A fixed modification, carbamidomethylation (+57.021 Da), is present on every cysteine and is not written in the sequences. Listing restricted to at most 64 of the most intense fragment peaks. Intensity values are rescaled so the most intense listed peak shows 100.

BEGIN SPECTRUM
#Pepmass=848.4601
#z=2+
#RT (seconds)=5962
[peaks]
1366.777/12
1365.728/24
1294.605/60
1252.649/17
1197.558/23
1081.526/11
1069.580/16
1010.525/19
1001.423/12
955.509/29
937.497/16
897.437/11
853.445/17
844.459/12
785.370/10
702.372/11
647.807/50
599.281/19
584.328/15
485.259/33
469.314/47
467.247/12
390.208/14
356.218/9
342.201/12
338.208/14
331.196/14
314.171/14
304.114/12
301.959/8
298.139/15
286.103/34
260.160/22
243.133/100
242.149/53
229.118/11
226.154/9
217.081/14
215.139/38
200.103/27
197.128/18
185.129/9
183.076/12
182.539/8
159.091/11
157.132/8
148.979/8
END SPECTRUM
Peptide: EIIEVQKDPEALAQL (prob. 0.99)
Molecular formula: C75H126N18O26
Bond coverage: 8 of 14
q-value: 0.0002
Protein: DCC-interacting protein 13-beta (APPL2, Q8NEU8)
Taxon: Homo sapiens
Order taken from the database: E1-I2, Q6-D8, P9-A11, Q14-L15
Fragment assignments:
b2	243.133
y2-H2O	242.149
a2	215.139
b4	485.259
b8	955.509
b12	1365.728
y2	260.160
b11	1252.649
b8-H2O	937.497
int PEA	298.139
b5	584.328
y3	331.196
b3-H2O	338.208
y3-NH3	314.171
b4-H2O	467.247
int IEV	342.201
b3	356.218

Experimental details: Taxon: Homo sapiens. Digestion protease: trypsin. Data acquired on Orbitrap Fusion Lumos.